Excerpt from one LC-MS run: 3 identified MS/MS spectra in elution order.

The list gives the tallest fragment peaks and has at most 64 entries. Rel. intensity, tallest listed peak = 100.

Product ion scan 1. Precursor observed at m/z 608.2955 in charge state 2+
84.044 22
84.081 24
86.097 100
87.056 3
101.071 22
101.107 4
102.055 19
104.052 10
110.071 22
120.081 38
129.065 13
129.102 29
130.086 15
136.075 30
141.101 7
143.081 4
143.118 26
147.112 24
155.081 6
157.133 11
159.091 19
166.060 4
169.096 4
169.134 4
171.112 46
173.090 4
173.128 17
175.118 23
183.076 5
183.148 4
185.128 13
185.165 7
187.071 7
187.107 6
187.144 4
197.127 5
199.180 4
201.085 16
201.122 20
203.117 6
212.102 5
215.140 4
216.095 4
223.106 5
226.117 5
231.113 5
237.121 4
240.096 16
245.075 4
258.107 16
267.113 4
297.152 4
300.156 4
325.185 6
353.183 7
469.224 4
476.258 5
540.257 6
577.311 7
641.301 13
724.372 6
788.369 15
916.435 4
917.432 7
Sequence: VAEQFTAM(ox)FR
Match probability: 0.99
PTMs: oxidation on M8
Calculated mass: 1214.5754 Da
Backbone bonds with an ion: 7 of 9
Protein: Tubulin beta chain (PANT1444_LOCUS3371, A0A7S0E3J5)
Residues the ladder does not order: V1-A2, M8-F9
Fragment assignments:
175.118 → y1
469.224 → y3
540.257 → y4
641.301 → y5
788.369 → y6
916.435 → y7
171.112 → b2
300.156 → b3
476.258 → y4-CH4SO
724.372 → y6-CH4SO
143.118 → a2
84.044 → imm. E-H2O
101.071 → imm. Q
102.055 → imm. E
104.052 → imm. M
120.081 → imm. F

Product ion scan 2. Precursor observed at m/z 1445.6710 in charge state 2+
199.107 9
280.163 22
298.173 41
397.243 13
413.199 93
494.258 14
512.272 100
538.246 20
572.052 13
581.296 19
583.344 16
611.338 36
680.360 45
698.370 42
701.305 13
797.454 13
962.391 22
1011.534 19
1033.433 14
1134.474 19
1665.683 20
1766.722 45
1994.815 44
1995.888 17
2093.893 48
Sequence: VPTVDVSVVDLTC(cam)ELETAC(cam)TYDEFK
Match probability: 0.99
PTMs: carbamidomethylation on C13 and carbamidomethylation on C19
Calculated mass: 2889.3300 Da
Backbone bonds with an ion: 15 of 24
Protein: Glyceraldehyde 3-phosphate dehydrogenase catalytic domain-containing protein (PANT1444_LOCUS10263, A0A7S0HLN7)
Residues the ladder does not order: V1-T3, C13-E16, C19-T20, D22-K25
Fragment assignments:
538.246 → y4
701.305 → y5
962.391 → y7
1033.433 → y8
1134.474 → y9
1665.683 → y13
1766.722 → y14
1994.815 → y16
2093.893 → y17
298.173 → b3
397.243 → b4
512.272 → b5
611.338 → b6
698.370 → b7
1011.534 → b10
280.163 → b3-H2O
494.258 → b5-H2O
680.360 → b7-H2O
583.344 → a6
199.107 → int(PT)
413.199 → int(PTVD)

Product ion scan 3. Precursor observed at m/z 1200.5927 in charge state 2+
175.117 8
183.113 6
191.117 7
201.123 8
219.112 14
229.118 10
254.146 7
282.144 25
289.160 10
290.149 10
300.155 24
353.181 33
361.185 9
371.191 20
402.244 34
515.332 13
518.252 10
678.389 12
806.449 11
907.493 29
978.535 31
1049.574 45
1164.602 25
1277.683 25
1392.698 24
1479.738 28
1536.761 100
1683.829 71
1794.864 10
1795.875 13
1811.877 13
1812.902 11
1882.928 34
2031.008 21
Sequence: EVAAFAQFGSDLDAATQYLLNR
Match probability: 0.99
PTMs: none
Calculated mass: 2399.1757 Da
Backbone bonds with an ion: 20 of 21
Protein: ATP synthase subunit alpha (PANT1444_LOCUS12578, A0A7S0HS29)
Residues the ladder does not order: E1-V2
Fragment assignments:
175.117 → y1
289.160 → y2
402.244 → y3
515.332 → y4
678.389 → y5
806.449 → y6
907.493 → y7
978.535 → y8
1049.574 → y9
1164.602 → y10
1277.683 → y11
1392.698 → y12
1479.738 → y13
1536.761 → y14
1683.829 → y15
1811.877 → y16
1882.928 → y17
229.118 → b2
300.155 → b3
371.191 → b4
518.252 → b5
1794.864 → y16-NH3
282.144 → b3-H2O
353.181 → b4-H2O
201.123 → a2
191.117 → int(AF-CO)
219.112 → int(AF)
290.149 → int(AAF)
361.185 → int(AAFA)
1795.875 → y16-NH3 M+1

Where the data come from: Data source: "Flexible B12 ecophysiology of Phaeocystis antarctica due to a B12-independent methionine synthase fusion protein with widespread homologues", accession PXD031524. Sample organism: Phaeocystis antarctica. Tryptic digests of culture proteins; trap and C18 reverse-phase nano-LC (140 min gradient) on a Q Exactive Orbitrap, data-dependent top-10 MS2, label-free. The peptides result from digestion with trypsin. Instrument: Q Exactive.